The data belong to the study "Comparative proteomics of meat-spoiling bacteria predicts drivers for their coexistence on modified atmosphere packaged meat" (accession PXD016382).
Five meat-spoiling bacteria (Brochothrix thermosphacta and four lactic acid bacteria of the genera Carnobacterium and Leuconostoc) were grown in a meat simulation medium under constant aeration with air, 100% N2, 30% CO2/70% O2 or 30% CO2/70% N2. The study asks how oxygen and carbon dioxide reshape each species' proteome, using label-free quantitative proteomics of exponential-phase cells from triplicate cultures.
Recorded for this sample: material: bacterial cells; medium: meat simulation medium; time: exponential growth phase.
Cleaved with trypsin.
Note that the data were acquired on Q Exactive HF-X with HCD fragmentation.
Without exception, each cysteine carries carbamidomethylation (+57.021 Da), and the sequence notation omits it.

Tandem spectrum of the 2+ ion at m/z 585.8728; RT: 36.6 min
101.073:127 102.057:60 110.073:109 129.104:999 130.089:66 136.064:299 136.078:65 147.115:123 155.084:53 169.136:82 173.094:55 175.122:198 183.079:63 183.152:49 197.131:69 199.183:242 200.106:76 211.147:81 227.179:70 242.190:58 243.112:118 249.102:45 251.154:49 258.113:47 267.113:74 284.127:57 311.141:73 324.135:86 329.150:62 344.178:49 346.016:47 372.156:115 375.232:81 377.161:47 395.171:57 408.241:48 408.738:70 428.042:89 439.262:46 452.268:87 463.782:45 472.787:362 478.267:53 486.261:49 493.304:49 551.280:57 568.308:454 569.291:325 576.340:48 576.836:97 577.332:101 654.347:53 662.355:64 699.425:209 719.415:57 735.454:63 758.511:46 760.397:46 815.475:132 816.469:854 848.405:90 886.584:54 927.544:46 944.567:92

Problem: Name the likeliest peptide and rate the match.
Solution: LIKPSGISVTR [high, 98%]

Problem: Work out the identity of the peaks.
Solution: 816.469: y8, 472.787: y9(2+), 199.183: a2, 175.122: y1, 944.567: y9, 408.738: y8(2+), 227.179: b2, 719.415: y7, 927.544: y9-NH3, 463.782: y9-H2O(2+)

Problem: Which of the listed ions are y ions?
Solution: y1, y7, y8 and y9.

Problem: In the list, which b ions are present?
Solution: b2.

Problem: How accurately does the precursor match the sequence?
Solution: That is an error of +15.2 ppm, since the calculated m/z is 585.8639.

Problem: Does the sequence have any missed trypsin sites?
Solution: No missed sites.